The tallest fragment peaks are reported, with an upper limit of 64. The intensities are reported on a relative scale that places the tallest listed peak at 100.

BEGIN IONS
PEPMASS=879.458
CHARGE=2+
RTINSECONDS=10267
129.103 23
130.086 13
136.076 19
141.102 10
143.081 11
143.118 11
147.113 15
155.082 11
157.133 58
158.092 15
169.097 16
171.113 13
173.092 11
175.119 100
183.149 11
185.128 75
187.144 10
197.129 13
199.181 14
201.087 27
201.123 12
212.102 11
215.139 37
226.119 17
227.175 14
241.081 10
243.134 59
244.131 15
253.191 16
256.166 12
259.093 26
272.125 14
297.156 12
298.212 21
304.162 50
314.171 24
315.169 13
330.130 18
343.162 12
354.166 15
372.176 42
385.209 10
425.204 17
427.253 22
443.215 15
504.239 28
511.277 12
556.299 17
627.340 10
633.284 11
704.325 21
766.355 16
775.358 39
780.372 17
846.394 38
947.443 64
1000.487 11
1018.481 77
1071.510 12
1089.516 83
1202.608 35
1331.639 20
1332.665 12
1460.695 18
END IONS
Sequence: ALLEELAATAAAEAEER
Assignment confidence: high
Other candidates: none in contention
Modifications: none
Matched intensity: 80%
Backbone bonds with an ion: 14 of 16
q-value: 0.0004
Protein match: Flagellar radial spoke protein 3 (RSP3, P12759)
Stretches of unproven order: A1-L2, A14-E15
Fragment annotation: 175.119 is y1; 1089.516 is y11; 1018.481 is y10; 185.128 is b2; 947.443 is y9; 243.134 is LE internal; 157.133 is a2; 304.162 is y2; 372.176 is LEE internal; 775.358 is y7; 846.394 is y8; 215.139 is LE-CO internal; 1202.608 is y12; 504.239 is y4; 201.087 is AE internal; 259.093 is EE internal; 314.171 is ELA internal; 427.253 is b4; 298.212 is b3; 704.325 is y6; 1331.639 is y13; 330.130 is EAE internal; 1460.695 is y14; 226.119 is AAT-H2O internal; 556.299 is b5; 443.215 is EELA internal; 244.131 is AAT internal; 158.092 is y1-NH3; 354.166 is LEE-H2O internal; 272.125 is AAE internal; 227.175 is LL internal; 199.181 is LL-CO internal; 315.169 is AATA internal; 256.166 is LAA internal; 1071.510 is y11-H2O; 343.162 is AAAE internal; 633.284 is y5; 173.092 is AT internal; 155.082 is AT-H2O internal; 143.081 is AA internal; 385.209 is ELAA internal; 241.081 is EE-H2O internal

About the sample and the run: The sample originates from Chlamydomonas reinhardtii. The sample: strain: M32; genotype: wild type; material: isolated cilia. Enzyme: trypsin. The measurements used Q Exactive HF as the mass spectrometer and HCD for fragmentation.